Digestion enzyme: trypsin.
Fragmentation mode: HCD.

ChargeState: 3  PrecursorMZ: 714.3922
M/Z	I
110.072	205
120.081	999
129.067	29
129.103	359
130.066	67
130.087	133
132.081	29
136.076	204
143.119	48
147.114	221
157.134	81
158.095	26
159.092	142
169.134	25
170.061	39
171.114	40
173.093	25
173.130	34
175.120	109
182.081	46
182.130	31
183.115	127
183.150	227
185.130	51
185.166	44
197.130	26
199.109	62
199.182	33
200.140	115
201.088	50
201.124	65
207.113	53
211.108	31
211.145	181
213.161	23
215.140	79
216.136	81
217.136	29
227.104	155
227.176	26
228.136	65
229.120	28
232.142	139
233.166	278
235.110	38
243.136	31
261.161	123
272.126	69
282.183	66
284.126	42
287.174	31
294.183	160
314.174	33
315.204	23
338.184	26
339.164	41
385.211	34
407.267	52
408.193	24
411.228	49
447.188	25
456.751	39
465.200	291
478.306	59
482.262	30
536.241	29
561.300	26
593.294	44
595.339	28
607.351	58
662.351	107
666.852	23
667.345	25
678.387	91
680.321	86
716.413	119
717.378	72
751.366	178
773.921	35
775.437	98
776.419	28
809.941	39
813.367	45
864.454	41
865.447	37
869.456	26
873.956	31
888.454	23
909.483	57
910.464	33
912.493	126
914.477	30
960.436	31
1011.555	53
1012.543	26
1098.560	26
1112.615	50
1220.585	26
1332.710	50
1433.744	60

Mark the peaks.
175.120 [y1 +R], 232.142 [y2 +G], 561.300 [y5 +TLD], 662.351 [y6 +T], 775.437 [y7 +L], 912.493 [y8 +H], 456.751 [y8²⁺], 1011.555 [y9 +V], 1112.615 [y10 +T], 1332.710 [y12 +GY], 666.852 [y12²⁺], 1433.744 [y13 +T], 717.378 [y13²⁺], 773.921 [y14²⁺ +L], 873.956 [y16²⁺ +EA], 909.483 [y17²⁺ +A], 211.145 [b2 +IP], 595.339 [b6], 158.095 [y1-NH3], 865.447 [y16-NH3²⁺], 183.150 [a2], 272.126 [AEA internal], 282.183 [PLA internal], 314.174 [LAE internal], 338.184 [TVH internal], 385.211 [LAEA internal], 411.228 [PLAE internal], 482.262 [PLAEA internal], 110.072 [imm(H)], 136.076 [imm(Y)]

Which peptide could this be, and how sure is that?
IPLAEALTGYTVHLTTLDGR
Estimated confidence: almost certain